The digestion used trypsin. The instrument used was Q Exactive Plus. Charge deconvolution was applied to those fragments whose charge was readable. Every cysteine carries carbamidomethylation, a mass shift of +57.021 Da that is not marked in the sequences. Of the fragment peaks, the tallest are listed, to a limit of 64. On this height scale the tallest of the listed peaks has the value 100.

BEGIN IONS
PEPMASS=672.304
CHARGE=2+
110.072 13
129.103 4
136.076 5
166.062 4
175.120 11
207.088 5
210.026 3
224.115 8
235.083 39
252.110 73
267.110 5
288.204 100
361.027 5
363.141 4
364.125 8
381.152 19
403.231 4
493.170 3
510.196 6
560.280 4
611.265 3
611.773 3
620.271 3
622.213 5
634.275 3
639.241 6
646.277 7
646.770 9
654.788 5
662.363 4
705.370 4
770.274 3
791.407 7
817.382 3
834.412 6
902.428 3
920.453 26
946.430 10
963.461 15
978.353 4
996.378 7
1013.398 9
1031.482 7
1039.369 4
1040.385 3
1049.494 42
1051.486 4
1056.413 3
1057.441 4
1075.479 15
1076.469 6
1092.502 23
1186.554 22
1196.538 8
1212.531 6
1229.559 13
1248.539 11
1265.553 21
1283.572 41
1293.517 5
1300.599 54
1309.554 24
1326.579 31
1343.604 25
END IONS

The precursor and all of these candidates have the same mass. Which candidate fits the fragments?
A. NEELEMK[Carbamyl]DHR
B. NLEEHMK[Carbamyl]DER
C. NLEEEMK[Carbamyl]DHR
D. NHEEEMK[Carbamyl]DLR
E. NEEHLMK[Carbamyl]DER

NHEEEMK[Carbamyl]DLR, option D. Matches among the b and y ions: 2 for A, 2 for B, 2 for C, 14 for D and 4 for E.

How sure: 90%
What each peak is: y1 (175.120), y2 (288.204), y3 (403.231), y5 (705.370), y6 (834.412), y7 (963.461), y8 (1092.502), y9 (1229.559), b2 (252.110), b3 (381.152), b4 (510.196), b5 (639.241), b6 (770.274), b8 (1056.413), y6-NH3 (817.382), y7-NH3 (946.430), y8-NH3 (1075.479), y9-NH3 (1212.531), b2-NH3 (235.083), b3-H2O (363.141), b3-NH3 (364.125), b4-NH3 (493.170), b5-NH3 (622.213), b8-NH3 (1039.369), a2 (224.115), p (1343.604), int(HE) (267.110), immonium H (110.072)